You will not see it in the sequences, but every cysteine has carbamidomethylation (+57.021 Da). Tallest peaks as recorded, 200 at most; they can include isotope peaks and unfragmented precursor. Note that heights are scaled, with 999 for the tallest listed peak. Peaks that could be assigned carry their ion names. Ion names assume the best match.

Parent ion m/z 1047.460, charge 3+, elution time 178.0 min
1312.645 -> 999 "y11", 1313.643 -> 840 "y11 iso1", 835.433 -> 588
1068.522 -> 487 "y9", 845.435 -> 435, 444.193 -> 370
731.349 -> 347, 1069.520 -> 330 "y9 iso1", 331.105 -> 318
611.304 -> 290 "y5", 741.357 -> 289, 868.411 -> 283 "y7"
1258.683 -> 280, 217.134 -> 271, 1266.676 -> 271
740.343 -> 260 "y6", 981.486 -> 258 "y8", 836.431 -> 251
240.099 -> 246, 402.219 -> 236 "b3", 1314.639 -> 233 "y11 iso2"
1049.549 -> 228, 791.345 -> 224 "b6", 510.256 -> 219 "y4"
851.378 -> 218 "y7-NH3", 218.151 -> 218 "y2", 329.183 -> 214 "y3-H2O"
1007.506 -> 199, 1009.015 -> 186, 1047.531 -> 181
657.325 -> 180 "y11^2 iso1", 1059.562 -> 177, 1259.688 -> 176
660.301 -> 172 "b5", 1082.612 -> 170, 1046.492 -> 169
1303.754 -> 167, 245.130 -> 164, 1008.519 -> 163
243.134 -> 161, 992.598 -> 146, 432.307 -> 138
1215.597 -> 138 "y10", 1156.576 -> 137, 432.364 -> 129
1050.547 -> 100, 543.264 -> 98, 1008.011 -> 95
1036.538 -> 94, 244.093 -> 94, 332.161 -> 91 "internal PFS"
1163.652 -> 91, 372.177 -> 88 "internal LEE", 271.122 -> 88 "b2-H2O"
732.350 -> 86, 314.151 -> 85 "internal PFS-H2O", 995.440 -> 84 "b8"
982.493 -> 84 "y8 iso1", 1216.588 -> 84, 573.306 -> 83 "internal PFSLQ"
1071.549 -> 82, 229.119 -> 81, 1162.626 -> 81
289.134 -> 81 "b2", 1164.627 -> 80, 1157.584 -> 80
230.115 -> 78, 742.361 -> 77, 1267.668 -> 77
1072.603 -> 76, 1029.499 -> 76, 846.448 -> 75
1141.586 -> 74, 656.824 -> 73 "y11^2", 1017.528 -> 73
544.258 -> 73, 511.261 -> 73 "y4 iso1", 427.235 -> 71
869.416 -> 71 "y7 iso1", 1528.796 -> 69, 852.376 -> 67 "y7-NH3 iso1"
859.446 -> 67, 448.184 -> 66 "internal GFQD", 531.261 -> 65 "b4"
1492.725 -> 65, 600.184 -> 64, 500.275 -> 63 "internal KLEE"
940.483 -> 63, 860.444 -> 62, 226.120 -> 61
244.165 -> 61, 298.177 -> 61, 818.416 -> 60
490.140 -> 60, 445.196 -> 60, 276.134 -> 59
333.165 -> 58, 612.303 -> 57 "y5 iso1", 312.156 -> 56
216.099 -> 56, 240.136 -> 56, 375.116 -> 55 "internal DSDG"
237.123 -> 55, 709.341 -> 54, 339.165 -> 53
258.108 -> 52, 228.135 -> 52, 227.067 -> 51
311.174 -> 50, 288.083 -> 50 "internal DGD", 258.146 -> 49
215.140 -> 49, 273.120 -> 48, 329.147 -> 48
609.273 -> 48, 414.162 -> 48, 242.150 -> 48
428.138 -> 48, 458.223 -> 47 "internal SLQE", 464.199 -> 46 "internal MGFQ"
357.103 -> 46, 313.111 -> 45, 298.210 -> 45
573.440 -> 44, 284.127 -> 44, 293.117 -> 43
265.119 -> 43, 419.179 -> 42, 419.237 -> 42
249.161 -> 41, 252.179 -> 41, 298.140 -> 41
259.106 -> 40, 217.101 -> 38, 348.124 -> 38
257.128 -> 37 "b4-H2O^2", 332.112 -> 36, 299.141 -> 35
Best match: CKLEEMGFQDSDGDSQPFSLQETYEAK via the M+1 peak - 90%
PTMs: only the fixed ones; Chemical formula: C133H199N33O51S2; Calculated monoisotopic mass: 3138.3434 Da; Matched intensity: 40%; Bond coverage: 15 of 26

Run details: The specimen is from Homo sapiens. Recorded for this sample: material: eutopic endometrial stromal cells; method: SILAC spike-in standard, Q Exactive LC-MS/MS. Protein cleavage by trypsin. The fragments were produced by HCD.